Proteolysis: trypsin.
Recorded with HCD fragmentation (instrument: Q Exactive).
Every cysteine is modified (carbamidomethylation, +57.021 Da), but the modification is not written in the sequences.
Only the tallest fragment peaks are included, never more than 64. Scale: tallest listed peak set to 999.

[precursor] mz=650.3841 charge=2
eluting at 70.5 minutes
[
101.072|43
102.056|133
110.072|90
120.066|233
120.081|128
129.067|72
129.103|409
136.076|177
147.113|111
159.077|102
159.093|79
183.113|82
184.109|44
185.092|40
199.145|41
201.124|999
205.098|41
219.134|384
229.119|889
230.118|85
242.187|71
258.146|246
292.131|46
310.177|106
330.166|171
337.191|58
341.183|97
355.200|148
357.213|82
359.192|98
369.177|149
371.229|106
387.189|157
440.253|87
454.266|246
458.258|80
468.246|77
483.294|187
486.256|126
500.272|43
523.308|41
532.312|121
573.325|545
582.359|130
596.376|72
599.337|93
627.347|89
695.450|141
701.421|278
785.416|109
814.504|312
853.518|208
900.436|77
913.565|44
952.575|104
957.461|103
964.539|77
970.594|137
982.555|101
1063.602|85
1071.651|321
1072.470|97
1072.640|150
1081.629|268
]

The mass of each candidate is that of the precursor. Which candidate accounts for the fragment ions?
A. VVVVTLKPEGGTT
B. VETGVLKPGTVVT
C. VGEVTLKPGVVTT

The answer is B, VETGVLKPGTVVT.

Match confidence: 99%
Labelled peaks: 120.066 y1, 219.134 y2, 573.325 y6, 701.421 y7, 814.504 y8, 913.565 y9, 970.594 y10, 1071.651 y11, 229.119 b2, 330.166 b3, 387.189 b4, 486.256 b5, 599.337 b6, 982.555 b10, 1081.629 b11, 102.056 y1-H2O, 458.258 y5-H2O, 952.575 y10-H2O, 369.177 b4-H2O, 468.246 b5-H2O, 964.539 b10-H2O, 532.312 b11-H2O²⁺, 201.124 a2, 359.192 a4, 159.077 TG internal, 199.145 VV internal, 242.187 LK internal, 258.146 TGV internal, 355.200 PGTV internal, 357.213 GTVV internal, 371.229 TGVL internal, 454.266 PGTVV internal